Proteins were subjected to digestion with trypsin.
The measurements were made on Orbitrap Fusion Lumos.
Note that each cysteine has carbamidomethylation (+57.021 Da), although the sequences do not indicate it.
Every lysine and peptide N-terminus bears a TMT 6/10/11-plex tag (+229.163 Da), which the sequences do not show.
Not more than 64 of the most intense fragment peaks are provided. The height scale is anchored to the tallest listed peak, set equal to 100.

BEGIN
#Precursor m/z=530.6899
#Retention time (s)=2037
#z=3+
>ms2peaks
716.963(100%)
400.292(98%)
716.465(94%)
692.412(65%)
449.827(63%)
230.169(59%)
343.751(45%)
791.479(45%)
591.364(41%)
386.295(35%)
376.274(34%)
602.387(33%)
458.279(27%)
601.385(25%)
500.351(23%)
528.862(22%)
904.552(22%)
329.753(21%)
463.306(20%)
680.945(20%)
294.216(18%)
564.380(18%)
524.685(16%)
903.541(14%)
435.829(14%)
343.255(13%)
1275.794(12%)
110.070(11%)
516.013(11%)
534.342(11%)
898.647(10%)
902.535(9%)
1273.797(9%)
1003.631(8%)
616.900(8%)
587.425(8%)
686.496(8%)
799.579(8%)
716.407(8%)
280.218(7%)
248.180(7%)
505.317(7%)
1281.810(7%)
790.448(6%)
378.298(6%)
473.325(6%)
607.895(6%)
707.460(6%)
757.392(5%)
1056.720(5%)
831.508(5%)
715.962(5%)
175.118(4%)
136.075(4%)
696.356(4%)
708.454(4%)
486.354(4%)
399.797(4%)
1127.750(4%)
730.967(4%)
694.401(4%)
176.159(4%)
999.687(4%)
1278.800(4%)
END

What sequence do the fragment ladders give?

The precursor m/z of 530.6899 at charge 3+ translates to a neutral mass of 1589.048 Da.

y ions in order from the C-terminus, measured from water plus a proton (19.018):
y1 376.274: +357.256 = K(+229.16)
y2 463.306: +87.032 = S
y3 534.342: +71.036 = A
y4 591.364: +57.022 = G
y5 692.412: +101.048 = T
y6 791.479: +99.067 = V
y8 1003.631: +212.152 = possibly L/I + V (order not shown)
Whole peptide (MH+) minus the last y ion: 586.42 = K(+229.16) with the terminal +229.16

In the b series, reading runs from the N-terminus and begins at a proton (1.007):
b1 587.425: +586.418 = K(+229.16) with the terminal +229.16
b2 686.496: +99.071 = V
b3 799.579: +113.083 = L/I
b4 898.647: +99.068 = V
b5 999.687: +101.040 = T
b6 1056.720: +57.033 = G
b7 1127.750: +71.030 = A
Last b ion to MH+ minus water: 444.29 = possibly K(+229.16) + S (order not shown)

The spectrum is assigned to KVIVTGASK, calculated mass 1589.048 Da. The ladders do not distinguish L from I.

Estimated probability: 0.99
Assignments:
m/z 376.27: y1 +K
m/z 463.31: y2 +S
m/z 534.34: y3 +A
m/z 591.36: y4 +G
m/z 692.41: y5 +T
m/z 791.48: y6 +V
m/z 1003.63: y8 +VI
m/z 587.43: b1 +K
m/z 294.22: b1++
m/z 686.50: b2 +V
m/z 343.75: b2++
m/z 799.58: b3 +I
m/z 400.29: b3++
m/z 898.65: b4 +V
m/z 449.83: b4++
m/z 999.69: b5 +T
m/z 500.35: b5++
m/z 1056.72: b6 +G
m/z 528.86: b6++
m/z 1127.75: b7 +A
m/z 564.38: b7++
m/z 607.90: b8++ +S
m/z 524.69: precursor-H2O+++
m/z 230.17: intact tag